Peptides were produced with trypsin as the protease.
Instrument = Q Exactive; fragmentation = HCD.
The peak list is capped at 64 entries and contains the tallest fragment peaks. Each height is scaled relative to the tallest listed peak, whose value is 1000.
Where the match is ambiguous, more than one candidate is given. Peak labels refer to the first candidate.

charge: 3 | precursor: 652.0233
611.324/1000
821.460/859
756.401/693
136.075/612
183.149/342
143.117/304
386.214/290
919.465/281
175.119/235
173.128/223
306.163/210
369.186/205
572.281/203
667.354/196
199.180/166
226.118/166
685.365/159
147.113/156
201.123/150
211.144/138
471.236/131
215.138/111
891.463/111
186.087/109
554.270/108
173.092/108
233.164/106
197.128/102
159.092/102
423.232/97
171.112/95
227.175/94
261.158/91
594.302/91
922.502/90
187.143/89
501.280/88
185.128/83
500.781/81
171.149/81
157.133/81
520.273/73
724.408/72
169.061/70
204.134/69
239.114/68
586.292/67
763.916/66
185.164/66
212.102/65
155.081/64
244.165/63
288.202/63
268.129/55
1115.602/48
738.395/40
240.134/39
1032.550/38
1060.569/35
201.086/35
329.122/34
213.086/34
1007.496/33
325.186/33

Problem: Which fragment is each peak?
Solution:
611.324  y5
821.460  y7
756.401  b6
136.075  Imm-Y
183.149  int. PL-CO
143.117  a1
386.214  y3
919.465  b7
175.119  y1
306.163  y5^2
369.186  y3-NH3
572.281  b4
667.354  b5-H2O
226.118  int. PQ
685.365  b5
211.144  int. PL
471.236  b3
215.138  int. TI
554.270  b4-H2O
197.128  int. TI-H2O
423.232  int. HTIA
171.112  b1
594.302  y5-NH3
922.502  y8
187.143  int. TI-CO
185.128  int. IA
157.133  int. IA-CO
724.408  y6
239.114  int. HT
212.102  int. PN
738.395  b6-H2O
1032.550  b8

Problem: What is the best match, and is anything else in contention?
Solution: (cam)-IYHTIAYLTPLPQPNR (90%)